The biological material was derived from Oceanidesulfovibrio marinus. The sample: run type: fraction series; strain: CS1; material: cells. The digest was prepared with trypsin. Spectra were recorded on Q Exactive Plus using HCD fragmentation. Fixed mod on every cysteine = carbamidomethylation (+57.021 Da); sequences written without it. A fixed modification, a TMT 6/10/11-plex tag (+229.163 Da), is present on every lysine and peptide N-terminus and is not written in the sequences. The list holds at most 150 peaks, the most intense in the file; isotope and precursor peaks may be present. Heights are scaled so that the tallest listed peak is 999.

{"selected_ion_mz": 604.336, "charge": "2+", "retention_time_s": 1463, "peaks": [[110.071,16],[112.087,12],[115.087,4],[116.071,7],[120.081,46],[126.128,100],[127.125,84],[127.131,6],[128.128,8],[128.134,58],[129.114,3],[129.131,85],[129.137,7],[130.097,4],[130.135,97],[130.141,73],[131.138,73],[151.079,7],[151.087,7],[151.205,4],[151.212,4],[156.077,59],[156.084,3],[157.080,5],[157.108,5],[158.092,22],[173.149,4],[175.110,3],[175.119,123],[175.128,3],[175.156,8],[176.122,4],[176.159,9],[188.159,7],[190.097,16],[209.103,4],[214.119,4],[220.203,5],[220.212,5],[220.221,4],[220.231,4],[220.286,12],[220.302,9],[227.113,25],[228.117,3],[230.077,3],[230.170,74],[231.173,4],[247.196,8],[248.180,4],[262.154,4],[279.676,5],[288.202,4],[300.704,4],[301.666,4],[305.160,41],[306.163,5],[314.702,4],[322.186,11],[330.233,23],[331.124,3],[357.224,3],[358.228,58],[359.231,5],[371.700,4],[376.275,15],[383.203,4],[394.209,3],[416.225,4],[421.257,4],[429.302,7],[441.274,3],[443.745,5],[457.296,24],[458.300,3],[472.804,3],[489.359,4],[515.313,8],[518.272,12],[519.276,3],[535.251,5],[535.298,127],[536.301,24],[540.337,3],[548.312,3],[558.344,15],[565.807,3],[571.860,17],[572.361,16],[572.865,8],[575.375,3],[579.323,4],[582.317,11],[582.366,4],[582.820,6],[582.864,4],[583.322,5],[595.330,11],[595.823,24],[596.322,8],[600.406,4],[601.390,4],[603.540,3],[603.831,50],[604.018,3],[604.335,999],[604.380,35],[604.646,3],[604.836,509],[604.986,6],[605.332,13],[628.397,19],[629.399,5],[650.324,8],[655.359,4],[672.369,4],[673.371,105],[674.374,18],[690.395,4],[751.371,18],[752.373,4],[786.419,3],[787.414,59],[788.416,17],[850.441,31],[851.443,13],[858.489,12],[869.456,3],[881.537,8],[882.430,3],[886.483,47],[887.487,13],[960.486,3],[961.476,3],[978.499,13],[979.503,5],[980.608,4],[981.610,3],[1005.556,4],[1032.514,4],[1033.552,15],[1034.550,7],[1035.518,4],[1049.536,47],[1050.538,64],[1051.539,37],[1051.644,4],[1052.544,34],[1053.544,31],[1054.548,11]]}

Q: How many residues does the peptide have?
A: Peptide length = 8 residues.

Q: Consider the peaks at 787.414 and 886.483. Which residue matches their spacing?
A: Spacing 99.069 -> valine (V), residue mass 99.068.

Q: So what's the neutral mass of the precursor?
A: With 1.00728 as the proton mass, (m/z − 1.00728) × 2 = 1206.657 Da.

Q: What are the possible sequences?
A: QVTDNVFR - 99%

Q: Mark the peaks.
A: {"112.087": "R-NH3 immonium", "120.081": "F immonium", "126.128": "reporter ion", "127.125": "reporter ion", "127.131": "reporter ion", "128.128": "reporter ion", "128.134": "reporter ion", "129.114": "R immonium", "129.131": "reporter ion", "129.137": "reporter ion", "130.135": "reporter ion", "130.141": "reporter ion", "131.138": "reporter ion", "157.108": "y1-H2O", "158.092": "y1-NH3", "175.119": "y1", "176.122": "y1+i", "214.119": "int(NV)", "230.077": "int(DN)", "230.170": "intact tag", "231.173": "intact tag+i", "305.160": "y2-NH3", "306.163": "y2-NH3+i", "322.186": "y2", "330.233": "a1", "331.124": "int(TDN)", "358.228": "b1", "359.231": "b1+i", "421.257": "y3", "429.302": "a2", "457.296": "b2", "458.300": "b2+i", "518.272": "y4-NH3", "519.276": "y4-NH3+i", "535.298": "y4", "536.301": "y4+i", "540.337": "b3-H2O", "558.344": "b3", "595.330": "parent-H2O(2+)", "595.823": "parent-NH3(2+)", "596.322": "parent-NH3(2+)+i", "604.335": "parent(2+)", "604.836": "parent(2+)+i", "605.332": "parent(2+)+2i", "650.324": "y5", "655.359": "b4-H2O", "673.371": "b4", "674.374": "b4+i", "751.371": "y6", "752.373": "y6+i", "787.414": "b5", "788.416": "b5+i", "850.441": "y7", "851.443": "y7+i", "858.489": "a6", "869.456": "b6-NH3", "886.483": "b6", "887.487": "b6+i", "1005.556": "a7", "1033.552": "b7", "1034.550": "b7+i"}

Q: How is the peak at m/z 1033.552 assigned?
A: The ion b7 accounts for m/z 1033.552: the first 7 residues (QVTDNVF), charge 1+.

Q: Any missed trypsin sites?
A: The peptide contains none.